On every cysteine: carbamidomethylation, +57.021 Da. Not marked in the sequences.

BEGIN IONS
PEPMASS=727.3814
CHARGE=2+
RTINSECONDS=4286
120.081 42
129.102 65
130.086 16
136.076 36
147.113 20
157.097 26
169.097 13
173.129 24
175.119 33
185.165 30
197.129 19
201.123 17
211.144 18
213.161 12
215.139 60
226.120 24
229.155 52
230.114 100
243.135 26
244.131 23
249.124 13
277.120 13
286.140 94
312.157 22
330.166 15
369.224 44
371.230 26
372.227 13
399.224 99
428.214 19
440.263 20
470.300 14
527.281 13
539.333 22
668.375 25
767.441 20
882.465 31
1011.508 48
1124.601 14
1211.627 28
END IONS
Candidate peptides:
#1 ELSIEDVEVAPPR (99%)
Molecular formula: C63H104N16O23
Mass error: +1.5 ppm
Intensity explained: 41%
From protein: S-(hydroxymethyl)glutathione dehydrogenase (FDH1_2, A0ABP0DB62)
Measured neutral mass: 1452.748 Da
Order not shown by the fragments: E1-L2
Fragment ions: {"y1": 175.119, "y3": 369.224, "y4": 440.263, "y5": 539.333, "y6": 668.375, "y7": 767.441, "y8": 882.465, "y9": 1011.508, "y10": 1124.601, "y11": 1211.627, "b2": 243.135, "b3": 330.166, "b3-H2O": 312.157, "a2": 215.139, "internal VEVA": 399.224}

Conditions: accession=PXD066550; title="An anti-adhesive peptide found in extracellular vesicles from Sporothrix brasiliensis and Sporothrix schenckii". Organism of origin: Sporothrix sp. The digestion used trypsin. Instrument = Orbitrap Exploris 480; fragmentation = HCD.